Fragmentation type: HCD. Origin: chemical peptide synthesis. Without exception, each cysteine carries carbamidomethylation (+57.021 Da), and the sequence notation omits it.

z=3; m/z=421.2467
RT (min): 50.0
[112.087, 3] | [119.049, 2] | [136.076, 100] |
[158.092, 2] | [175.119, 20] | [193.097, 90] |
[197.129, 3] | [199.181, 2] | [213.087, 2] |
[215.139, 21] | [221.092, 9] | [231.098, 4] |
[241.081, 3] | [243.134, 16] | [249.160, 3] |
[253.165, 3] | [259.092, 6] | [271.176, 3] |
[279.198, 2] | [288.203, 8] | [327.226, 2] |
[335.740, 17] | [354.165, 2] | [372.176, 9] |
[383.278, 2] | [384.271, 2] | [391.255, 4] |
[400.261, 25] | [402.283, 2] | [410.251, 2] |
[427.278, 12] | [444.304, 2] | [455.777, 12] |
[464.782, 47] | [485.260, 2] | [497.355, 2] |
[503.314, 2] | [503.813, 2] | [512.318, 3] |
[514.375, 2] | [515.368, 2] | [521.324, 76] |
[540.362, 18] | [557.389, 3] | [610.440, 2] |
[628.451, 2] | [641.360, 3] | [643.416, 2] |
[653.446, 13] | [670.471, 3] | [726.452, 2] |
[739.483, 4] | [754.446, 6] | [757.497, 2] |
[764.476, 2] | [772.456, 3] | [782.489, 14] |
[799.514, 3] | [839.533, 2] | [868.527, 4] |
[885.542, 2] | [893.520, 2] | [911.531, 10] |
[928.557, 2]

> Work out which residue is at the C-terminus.
Arginine, i.e. R.

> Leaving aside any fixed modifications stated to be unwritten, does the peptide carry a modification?
No, none.

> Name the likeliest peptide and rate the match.
GYLEELLRLR, probability 99%

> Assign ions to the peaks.
175.12 is y1 +R | 288.20 is y2 +L | 444.30 is y3 +R | 557.39 is y4 +L | 279.20 is y4++ | 670.47 is y5 +L | 335.74 is y5++ | 799.51 is y6 +E | 400.26 is y6++ | 928.56 is y7 +E | 464.78 is y7++ | 521.32 is y8++ +L | 221.09 is b2 +GY | 158.09 is y1-NH3 | 271.18 is y2-NH3 | 427.28 is y3-NH3 | 540.36 is y4-NH3 | 653.45 is y5-NH3 | 327.23 is y5-NH3++ | 782.49 is y6-NH3 | 391.26 is y6-H2O++ | 911.53 is y7-NH3 | 455.78 is y7-H2O++ | 512.32 is y8-H2O++ | 193.10 is a2 | 215.14 is internal-LE-CO | 231.10 is internal-EE-CO | 241.08 is internal-EE-H2O | 243.13 is internal-LE | 259.09 is internal-EE | 354.17 is internal-LEE-H2O | 372.18 is internal-LEE | 383.28 is internal-LLR | 485.26 is internal-LEEL | 112.09 is imm. R-NH3 | 136.08 is imm. Y

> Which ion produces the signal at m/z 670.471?
The ion y5 accounts for m/z 670.471: the last 5 residues (LLRLR), charge 1+.